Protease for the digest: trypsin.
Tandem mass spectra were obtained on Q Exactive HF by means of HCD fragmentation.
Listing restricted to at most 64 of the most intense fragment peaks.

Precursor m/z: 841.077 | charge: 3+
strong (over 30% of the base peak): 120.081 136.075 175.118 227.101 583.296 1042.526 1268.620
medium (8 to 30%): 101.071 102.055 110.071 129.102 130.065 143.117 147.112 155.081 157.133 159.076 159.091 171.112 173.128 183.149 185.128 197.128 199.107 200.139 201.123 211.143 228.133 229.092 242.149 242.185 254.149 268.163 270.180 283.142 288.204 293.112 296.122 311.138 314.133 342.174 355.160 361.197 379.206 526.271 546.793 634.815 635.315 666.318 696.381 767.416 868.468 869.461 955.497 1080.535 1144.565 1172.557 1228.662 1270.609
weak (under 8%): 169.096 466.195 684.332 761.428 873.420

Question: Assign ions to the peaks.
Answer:
102.055,Imm-E
120.081,Imm-F
136.075,Imm-Y
143.117,LG-CO internal
157.133,AL-CO internal
159.076,AS internal
171.112,LG internal
173.128,a2
175.118,y1
185.128,AL internal
199.107,EP-CO internal
200.139,LN-CO internal
201.123,b2
227.101,EP internal
228.133,LN internal
242.149,ALG internal
283.142,FY-CO internal
293.112,YE internal
296.122,PES-H2O internal
311.138,FY internal
314.133,PES internal
361.197,y3-H2O
379.206,y3
526.271,y4
583.296,y5
634.815,y12 2+
635.315,y12 2+ M+1
696.381,y6
767.416,y7
868.468,y8
955.497,y9
1042.526,y10
1268.620,y12

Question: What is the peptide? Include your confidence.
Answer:
1. LSLNDASLFYEPESSTALGFGFR (very strong)

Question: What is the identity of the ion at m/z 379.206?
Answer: For m/z 379.206, the assignment is y3: the last 3 residues (GFR), charge 1+.

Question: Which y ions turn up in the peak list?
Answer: y1, y3, y4, y5, y6, y7, y8, y9, y10 and y12.